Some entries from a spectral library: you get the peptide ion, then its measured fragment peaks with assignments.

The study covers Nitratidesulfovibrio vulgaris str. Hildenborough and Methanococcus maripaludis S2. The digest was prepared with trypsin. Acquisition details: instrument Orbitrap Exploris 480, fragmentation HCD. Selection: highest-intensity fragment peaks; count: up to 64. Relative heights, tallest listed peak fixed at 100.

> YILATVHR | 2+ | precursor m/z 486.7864
BEGIN PEAKS
#1 110.071,1.9 "H immonium"
#2 127.087,2.0
#3 129.102,7.6
#4 130.087,2.0
#5 136.076,33.3 "Y immonium"
#6 141.103,2.6
#7 147.113,2.3
#8 157.134,2.2 "internal LA-CO"
#9 159.077,3.3
#10 169.097,2.8
#11 169.134,55.8
#12 175.119,9.5 "y1"
#13 185.129,2.6 "internal LA"
#14 186.124,16.0
#15 187.145,2.9
#16 197.129,24.3
#17 199.181,2.4 "internal IL-CO"
#18 201.123,4.2 "internal TV"
#19 214.119,2.5
#20 215.139,2.7
#21 227.177,1.7 "internal IL"
#22 228.135,1.8
#23 230.114,2.2
#24 249.160,58.0 "a2"
#25 277.155,20.1 "b2"
#26 280.166,4.6
#27 292.171,2.2 "y5++"
#28 298.177,11.5
#29 312.179,2.6 "y2"
#30 348.711,4.5 "y6++"
#31 359.157,2.5
#32 365.256,1.9
#33 390.241,2.8 "b3"
#34 405.201,2.8
#35 411.249,4.6 "y3"
#36 444.242,2.3
#37 444.761,1.9
#38 457.240,2.5
#39 474.267,11.6
#40 475.913,1.8
#41 477.281,4.5
#42 509.285,2.7
#43 512.295,17.8 "y4"
#44 533.306,3.5
#45 544.275,2.1
#46 544.803,2.4
#47 561.300,29.8
#48 566.312,2.0 "y5-NH3"
#49 573.314,5.3
#50 583.332,37.3 "y5"
#51 608.338,2.2
#52 623.835,7.8
#53 662.349,9.3
#54 674.385,19.0
#55 678.400,3.6 "y6-H2O"
#56 679.393,4.4 "y6-NH3"
#57 696.417,90.9 "y6"
#58 731.409,4.6
#59 757.425,2.6
#60 758.412,2.0
#61 775.432,100.0
#62 809.503,5.8 "y7"
#63 874.502,17.2
#64 888.517,6.2
END PEAKS
P(correct): 0.99

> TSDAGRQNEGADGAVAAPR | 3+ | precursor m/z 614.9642
BEGIN PEAKS
#1 116.071,6.3
#2 129.103,10.4
#3 143.082,8.3 "internal AA"
#4 161.093,37.5 "a2"
#5 171.077,6.3 "b2-H2O"
#6 175.120,8.1 "y1"
#7 189.088,27.9 "b2"
#8 244.094,12.4 "internal NE"
#9 255.147,12.2 "y2-NH3"
#10 257.162,7.4 "y5++"
#11 272.173,12.5 "y2"
#12 286.105,14.1 "b3-H2O"
#13 304.115,15.4 "b3"
#14 343.210,23.7 "y3"
#15 375.154,4.2 "b4"
#16 414.248,98.4 "y4"
#17 480.216,6.4 "b9++"
#18 500.212,6.3 "b10-NH3++"
#19 508.725,9.3 "b10++"
#20 513.316,68.9 "y5"
#21 526.731,4.5
#22 528.270,16.2
#23 584.354,20.5 "y6"
#24 588.274,5.8 "b6"
#25 592.764,4.2
#26 593.243,5.0 "b12-NH3++"
#27 601.758,8.2 "b12++"
#28 605.288,4.6
#29 605.813,4.3
#30 621.264,8.3 "b13-H2O++"
#31 630.267,13.9 "b13++"
#32 641.375,66.4 "y7"
#33 642.396,11.1
#34 643.291,4.5
#35 657.276,5.4 "b14-NH3++"
#36 713.335,5.5
#37 716.334,5.6 "b7"
#38 726.367,4.9
#39 734.869,24.8 "y15++"
#40 756.402,60.4 "y8"
#41 761.393,4.5
#42 761.886,4.8
#43 770.388,42.5 "y16++"
#44 771.364,11.5
#45 818.898,12.0 "y17-H2O++"
#46 819.395,14.5 "y17-NH3++"
#47 827.452,14.3
#48 827.902,100.0 "y17++"
#49 829.374,4.8
#50 830.375,10.2 "b8"
#51 862.409,8.8 "y18-H2O++"
#52 871.419,26.3 "y18++"
#53 884.462,29.1 "y10"
#54 899.400,8.7
#55 959.427,9.6 "b9"
#56 1000.504,4.2
#57 1001.499,5.3
#58 1014.429,11.7
#59 1015.447,4.4
#60 1016.440,10.5 "b10"
#61 1087.481,8.0 "b11"
#62 1202.524,4.3
#63 1259.516,5.1
#64 1330.568,8.1 "b14"
END PEAKS
P(correct): 0.99

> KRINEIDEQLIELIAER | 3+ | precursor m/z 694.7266
BEGIN PEAKS
#1 101.071,10.7 "Q immonium"
#2 102.055,16.3 "E immonium"
#3 104.053,7.2
#4 110.072,6.2
#5 120.081,29.7
#6 129.103,36.5
#7 130.087,6.3
#8 136.076,41.0
#9 147.113,10.8
#10 175.119,10.9 "y1"
#11 199.181,7.8
#12 215.140,8.5 "internal EI-CO"
#13 217.138,6.1
#14 223.108,7.2
#15 243.135,8.3 "internal EI"
#16 251.103,6.3
#17 329.193,8.3
#18 363.736,8.5
#19 375.201,22.1 "y3"
#20 423.224,7.6
#21 435.247,20.9 "b7++"
#22 488.284,27.2 "y4"
#23 499.770,7.8 "b8++"
#24 508.283,19.7
#25 549.801,6.0
#26 554.793,6.7 "b9-H2O++"
#27 555.287,14.0 "b9-NH3++"
#28 563.797,46.3 "b9++"
#29 586.290,7.4
#30 597.828,8.5
#31 601.368,50.0 "y5"
#32 606.344,20.7
#33 611.334,8.7 "b10-H2O++"
#34 611.829,11.9 "b10-NH3++"
#35 619.346,11.0
#36 620.339,44.4 "b10++"
#37 641.375,12.7 "b5"
#38 676.881,10.4 "b11++"
#39 677.371,6.3
#40 700.331,16.8
#41 712.395,6.6 "y6-H2O"
#42 730.411,100.0 "y6"
#43 741.405,11.8 "b12++"
#44 754.467,12.8 "b6"
#45 761.761,7.1
#46 766.411,8.4
#47 811.359,11.5
#48 828.386,18.4
#49 829.403,10.1
#50 843.496,87.3 "y7"
#51 854.424,6.5
#52 869.487,19.4 "b7"
#53 910.466,8.4
#54 916.472,7.2
#55 941.475,18.7
#56 956.583,34.2 "y8"
#57 993.511,6.6
#58 998.525,18.3 "b8"
#59 1070.526,6.9
#60 1084.636,7.2 "y9"
#61 1126.588,25.8 "b9"
#62 1140.557,11.9
#63 1141.574,7.8
#64 1239.683,18.4 "b10"
END PEAKS
P(correct): 0.99

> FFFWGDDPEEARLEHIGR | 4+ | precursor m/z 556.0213
BEGIN PEAKS
#1 110.072,1.4 "H immonium"
#2 120.081,86.5 "F immonium"
#3 127.050,1.6
#4 130.066,4.7
#5 132.081,5.6
#6 145.061,1.4 "internal GD-CO"
#7 159.092,17.2 "W immonium"
#8 169.135,3.1
#9 170.061,5.7
#10 173.056,3.4 "internal GD"
#11 175.087,20.4
#12 175.117,2.3 "y1"
#13 187.087,2.9
#14 197.130,1.7
#15 227.079,2.0
#16 232.141,1.7 "y2"
#17 267.150,50.6 "a2"
#18 288.084,1.7 "internal GDD"
#19 295.145,24.7 "b2"
#20 306.162,15.7 "internal FW-CO"
#21 334.156,8.7 "internal FW"
#22 342.110,5.3
#23 345.224,2.0 "y3"
#24 359.136,1.3 "internal WGD"
#25 397.191,1.4
#26 429.143,2.1
#27 430.230,1.5
#28 430.566,1.8
#29 436.236,27.3 "y11+++"
#30 442.213,4.3 "b3"
#31 457.139,4.6
#32 474.165,2.9 "internal WGDD"
#33 474.577,4.2 "y12+++"
#34 476.281,11.0 "y8++"
#35 482.288,4.1 "y4"
#36 503.297,1.9
#37 525.924,1.6
#38 531.800,1.8 "y9-H2O++"
#39 531.923,3.0 "y14+++"
#40 532.265,2.6
#41 540.801,10.9 "y9++"
#42 582.944,1.3
#43 588.280,13.4
#44 593.955,2.7 "y15+++"
#45 596.317,2.4 "y10-H2O++"
#46 605.324,13.0 "y10++"
#47 635.840,1.5
#48 636.340,1.7
#49 644.843,1.5 "y11-H2O++"
#50 645.339,4.7 "y11-NH3++"
#51 653.850,100.0 "y11++"
#52 673.403,4.7
#53 702.857,1.5 "y12-NH3++"
#54 711.363,18.2 "y12++"
#55 724.411,1.4 "y6"
#56 735.920,4.7
#57 768.877,8.0 "y13++"
#58 772.474,3.1
#59 788.384,2.0 "y14-H2O++"
#60 788.880,3.3 "y14-NH3++"
#61 797.389,75.7 "y14++"
#62 824.886,2.1
#63 825.406,2.8
#64 890.430,18.6 "y15++"
END PEAKS
P(correct): 0.99

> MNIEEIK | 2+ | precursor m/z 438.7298
BEGIN PEAKS
#1 101.071,1.9
#2 104.053,100.0 "M immonium"
#3 117.037,1.6
#4 120.081,11.6
#5 129.102,12.6 "y1-H2O"
#6 130.087,9.6 "y1-NH3"
#7 136.076,1.8
#8 143.118,2.1
#9 147.113,21.5 "y1"
#10 157.134,2.6
#11 173.074,1.9
#12 185.129,4.9
#13 198.088,1.8
#14 200.140,6.5 "internal NI-CO"
#15 201.070,17.9
#16 215.139,2.8 "internal IE-CO"
#17 218.097,4.8 "a2"
#18 219.112,1.8
#19 228.135,8.0 "internal NI"
#20 229.065,13.0 "b2-NH3"
#21 242.186,2.9 "y2-H2O"
#22 243.135,6.4 "internal IE"
#23 246.091,32.0 "b2"
#24 253.118,7.9
#25 254.122,9.7
#26 259.093,8.3 "internal EE"
#27 260.197,26.5 "y2"
#28 266.151,2.2
#29 314.154,6.8
#30 340.151,3.4
#31 354.167,1.6 "internal IEE-H2O"
#32 356.182,6.3
#33 357.178,5.5 "internal NIE"
#34 359.176,3.1 "b3"
#35 371.229,13.2 "y3-H2O"
#36 372.178,20.0 "internal IEE"
#37 389.241,13.4 "y3"
#38 392.214,3.0
#39 406.216,6.3
#40 414.726,2.0
#41 421.703,1.6
#42 430.216,4.5 "p-NH3++"
#43 443.195,2.3
#44 457.269,1.8
#45 469.196,7.2
#46 471.191,2.3 "b4-NH3"
#47 485.262,2.9 "internal IEEI"
#48 486.220,19.7 "internal NIEE"
#49 500.272,13.0 "y4-H2O"
#50 518.283,35.2 "y4"
#51 552.230,1.8
#52 599.302,2.5
#53 600.230,1.9 "b5-NH3"
#54 631.367,56.0 "y5"
#55 641.350,3.1
#56 710.369,1.9
#57 711.356,3.5
#58 728.384,31.4 "y6-NH3"
#59 738.369,1.7
#60 745.410,78.2 "y6"
#61 754.400,1.7
#62 755.396,2.1
#63 756.382,2.5
#64 799.419,1.6
END PEAKS
P(correct): 0.99